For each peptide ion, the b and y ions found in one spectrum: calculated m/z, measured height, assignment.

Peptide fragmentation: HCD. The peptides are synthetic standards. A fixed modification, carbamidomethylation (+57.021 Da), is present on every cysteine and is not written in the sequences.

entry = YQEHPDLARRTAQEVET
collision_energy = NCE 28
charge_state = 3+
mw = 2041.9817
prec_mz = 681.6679
| mz | Relative | assignment |
| ----- | ----- | ----- |
| 120.066 | 11 | y(1) |
| 249.108 | 2 | y(2) |
| 292.129 | 30 | b(2) |
| 421.172 | 8 | b(3) |
| 558.231 | 10 | b(4) |
| 637.347 | 22 | y(11) 2+ |
| 743.386 | 67 | y(13) 2+ |
| 770.310 | 6 | b(6) |
| 811.916 | 47 | y(14) 2+ |
| 848.414 | 10 | b(14) 2+ |
| 876.437 | 100 | y(15) 2+ |
| 897.948 | 12 | b(15) 2+ |
| 940.466 | 15 | y(16) 2+ |
| 962.469 | 17 | b(16) 2+ |
END

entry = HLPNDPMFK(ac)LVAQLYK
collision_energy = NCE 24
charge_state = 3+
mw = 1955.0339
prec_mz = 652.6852
| mz | Relative | assignment |
| ----- | ----- | ----- |
| 147.113 | 17 | y(1) |
| 251.150 | 27 | b(2) |
| 310.176 | 23 | y(2) |
| 337.666 | 19 | b(6) 2+ |
| 423.260 | 6 | y(3) |
| 502.811 | 15 | y(8) 2+ |
| 551.319 | 19 | y(4) |
| 561.774 | 74 | b(9) 2+ |
| 576.345 | 36 | y(9) 2+ |
| 577.273 | 39 | b(5) |
| 618.316 | 45 | b(10) 2+ |
| 622.356 | 54 | y(5) |
| 667.850 | 26 | b(11) 2+ |
| 674.326 | 17 | b(6) |
| 690.391 | 5 | y(11) 2+ |
| 703.368 | 13 | b(12) 2+ |
| 721.424 | 78 | y(6) |
| 767.398 | 4 | b(13) 2+ |
| 805.366 | 57 | b(7) |
| 823.940 | 18 | b(14) 2+ |
| 834.508 | 100 | y(7) |
| 952.435 | 22 | b(8) |
| 1004.614 | 42 | y(8) |
| 1122.540 | 26 | b(9) |
| 1151.682 | 33 | y(9) |
| 1235.624 | 5 | b(10) |
END

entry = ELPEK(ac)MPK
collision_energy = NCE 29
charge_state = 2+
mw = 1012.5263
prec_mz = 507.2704
| mz | Relative | assignment |
| ----- | ----- | ----- |
| 147.113 | 3 | y(1) |
| 243.134 | 5 | b(2) |
| 244.166 | 5 | y(2) |
| 375.206 | 3 | y(3) |
| 386.207 | 100 | y(6) 2+ |
| 545.312 | 7 | y(4) |
| 674.354 | 7 | y(5) |
| 771.407 | 35 | y(6) |
END

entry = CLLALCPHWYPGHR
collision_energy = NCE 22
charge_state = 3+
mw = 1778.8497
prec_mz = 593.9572
| mz | Relative | assignment |
| ----- | ----- | ----- |
| 175.119 | 2 | y(1) |
| 274.122 | 24 | b(2) |
| 387.206 | 10 | b(3) |
| 458.243 | 5 | b(4) |
| 466.252 | 2 | y(4) |
| 476.730 | 2 | y(7) 2+ |
| 525.257 | 5 | y(8) 2+ |
| 576.278 | 2 | b(9) 2+ |
| 605.272 | 12 | y(9) 2+ |
| 661.814 | 21 | y(10) 2+ |
| 697.333 | 48 | y(11) 2+ |
| 753.875 | 100 | y(12) 2+ |
| 810.417 | 7 | y(13) 2+ |
| 1049.506 | 4 | y(8) |
END

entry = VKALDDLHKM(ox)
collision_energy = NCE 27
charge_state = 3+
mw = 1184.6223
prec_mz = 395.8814
| mz | Relative | assignment |
| ----- | ----- | ----- |
| 166.053 | 61 | y(1) |
| 216.107 | 12 | y(3) 2+ |
| 228.171 | 10 | b(2) |
| 272.649 | 35 | y(4) 2+ |
| 294.148 | 26 | y(2) |
| 330.163 | 8 | y(5) 2+ |
| 387.676 | 15 | y(6) 2+ |
| 431.207 | 24 | y(3) |
| 444.218 | 26 | y(7) 2+ |
| 479.737 | 100 | y(8) 2+ |
| 543.784 | 56 | y(9) 2+ |
| 544.291 | 47 | y(4) |
| 642.346 | 11 | b(6) |
| 659.318 | 8 | y(5) |
| 774.345 | 51 | y(6) |
| 887.429 | 8 | y(7) |
| 958.466 | 9 | y(8) |
END

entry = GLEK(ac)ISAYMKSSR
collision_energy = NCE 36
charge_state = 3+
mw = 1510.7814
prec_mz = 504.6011
| mz | Relative | assignment |
| ----- | ----- | ----- |
| 171.113 | 27 | b(2) |
| 175.119 | 8 | y(1) |
| 239.143 | 1 | y(4) 2+ |
| 262.151 | 4 | y(2) |
| 300.155 | 34 | b(3) |
| 304.663 | 4 | y(5) 2+ |
| 349.183 | 27 | y(3) |
| 386.195 | 17 | y(6) 2+ |
| 421.713 | 16 | y(7) 2+ |
| 465.229 | 50 | y(8) 2+ |
| 470.261 | 4 | b(4) |
| 477.278 | 39 | y(4) |
| 521.771 | 24 | y(9) 2+ |
| 606.824 | 10 | y(10) 2+ |
| 608.318 | 42 | y(5) |
| 670.377 | 6 | b(6) |
| 671.345 | 4 | y(11) 2+ |
| 771.382 | 37 | y(6) |
| 842.419 | 28 | y(7) |
| 929.451 | 100 | y(8) |
| 1042.535 | 33 | y(9) |
END

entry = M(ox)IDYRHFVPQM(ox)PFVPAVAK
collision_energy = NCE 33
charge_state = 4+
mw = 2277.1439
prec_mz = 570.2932
| mz | Relative | assignment |
| ----- | ----- | ----- |
| 147.113 | 9 | y(1) |
| 218.150 | 12 | y(2) |
| 243.158 | 11 | y(5) 2+ |
| 261.127 | 4 | b(2) |
| 317.218 | 10 | y(3) |
| 360.176 | 1 | b(8) 3+ |
| 376.154 | 3 | b(3) |
| 388.255 | 6 | y(4) |
| 392.527 | 2 | b(9) 3+ |
| 414.753 | 15 | y(8) 2+ |
| 416.692 | 8 | b(6) 2+ |
| 435.213 | 13 | b(10) 3+ |
| 484.225 | 19 | b(11) 3+ |
| 485.308 | 100 | y(5) |
| 488.270 | 1 | y(9) 2+ |
| 490.226 | 27 | b(7) 2+ |
| 539.761 | 71 | b(8) 2+ |
| 584.377 | 37 | y(6) |
| 588.287 | 15 | b(9) 2+ |
| 600.826 | 2 | y(11) 2+ |
| 652.316 | 99 | b(10) 2+ |
| 725.834 | 52 | b(11) 2+ |
| 731.445 | 10 | y(7) |
| 774.360 | 1 | b(12) 2+ |
| 828.498 | 56 | y(8) |
| 832.377 | 7 | b(6) |
| 847.895 | 4 | b(13) 2+ |
| 897.429 | 1 | b(14) 2+ |
| 975.533 | 1 | y(9) |
| 979.445 | 6 | b(7) |
| 1078.514 | 47 | b(8) |
END

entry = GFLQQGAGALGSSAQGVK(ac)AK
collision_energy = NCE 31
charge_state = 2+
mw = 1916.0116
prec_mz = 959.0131
| mz | Relative | assignment |
| ----- | ----- | ----- |
| 147.113 | 13 | y(1) |
| 205.097 | 38 | b(2) |
| 218.150 | 24 | y(2) |
| 318.181 | 43 | b(3) |
| 388.255 | 66 | y(3) |
| 446.240 | 8 | b(4) |
| 487.324 | 9 | y(4) |
| 544.345 | 51 | y(5) |
| 672.404 | 10 | y(6) |
| 702.357 | 7 | b(7) |
| 743.441 | 10 | y(7) |
| 917.505 | 28 | y(9) |
| 974.527 | 100 | y(10) |
| 1000.521 | 26 | b(11) |
| 1087.611 | 71 | y(11) |
| 1158.648 | 28 | y(12) |
| 1215.669 | 77 | y(13) |
| 1286.706 | 29 | y(14) |
| 1343.728 | 95 | y(15) |
| 1471.786 | 11 | y(16) |
END

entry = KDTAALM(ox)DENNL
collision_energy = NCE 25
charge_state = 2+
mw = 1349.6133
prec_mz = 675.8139
| mz | Relative | assignment |
| ----- | ----- | ----- |
| 132.102 | 6 | y(1) |
| 244.129 | 16 | b(2) |
| 246.145 | 33 | y(2) |
| 345.177 | 10 | b(3) |
| 360.188 | 16 | y(3) |
| 416.214 | 31 | b(4) |
| 431.702 | 1 | b(8) 2+ |
| 487.251 | 63 | b(5) |
| 489.230 | 5 | y(4) |
| 496.224 | 9 | b(9) 2+ |
| 553.245 | 22 | b(10) 2+ |
| 600.335 | 84 | b(6) |
| 604.257 | 13 | y(5) |
| 610.267 | 100 | b(11) 2+ |
| 747.371 | 49 | b(7) |
| 751.293 | 23 | y(6) |
| 862.398 | 17 | b(8) |
| 864.377 | 20 | y(7) |
| 935.414 | 8 | y(8) |
| 991.440 | 33 | b(9) |
| 1006.451 | 3 | y(9) |
| 1105.483 | 36 | b(10) |
| 1107.499 | 2 | y(10) |
| 1219.526 | 12 | b(11) |
END

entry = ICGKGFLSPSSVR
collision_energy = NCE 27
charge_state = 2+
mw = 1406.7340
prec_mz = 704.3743
| mz | Relative | assignment |
| ----- | ----- | ----- |
| 175.119 | 18 | y(1) |
| 274.122 | 48 | b(2) |
| 331.143 | 9 | b(3) |
| 459.238 | 16 | b(4) |
| 516.260 | 9 | b(5) |
| 539.306 | 16 | y(10) 2+ |
| 545.304 | 20 | y(5) |
| 567.817 | 47 | y(11) 2+ |
| 632.336 | 43 | y(6) |
| 647.832 | 73 | y(12) 2+ |
| 745.420 | 41 | y(7) |
| 776.412 | 19 | b(7) |
| 892.489 | 30 | y(8) |
| 949.510 | 100 | y(9) |
| 1077.605 | 10 | y(10) |
| 1134.627 | 51 | y(11) |
| 1233.630 | 7 | b(12) |
END

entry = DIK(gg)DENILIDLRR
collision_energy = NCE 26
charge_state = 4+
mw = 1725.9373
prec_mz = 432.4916
| mz | Relative | assignment |
| ----- | ----- | ----- |
| 175.119 | 4 | y(1) |
| 222.656 | 35 | y(3) 2+ |
| 229.118 | 11 | b(2) |
| 236.132 | 1 | b(3) 2+ |
| 262.505 | 1 | y(6) 3+ |
| 280.169 | 3 | y(4) 2+ |
| 336.711 | 27 | y(5) 2+ |
| 358.167 | 4 | b(5) 2+ |
| 393.253 | 100 | y(6) 2+ |
| 444.304 | 2 | y(3) |
| 449.795 | 31 | y(7) 2+ |
| 471.256 | 4 | b(3) |
| 500.283 | 36 | y(11) 3+ |
| 506.817 | 33 | y(8) 2+ |
| 559.331 | 3 | y(4) |
| 571.338 | 9 | y(9) 2+ |
| 586.283 | 2 | b(4) |
| 628.852 | 14 | y(10) 2+ |
| 672.415 | 1 | y(5) |
| 715.326 | 3 | b(5) |
| 829.369 | 7 | b(6) |
| 942.453 | 2 | b(7) |
END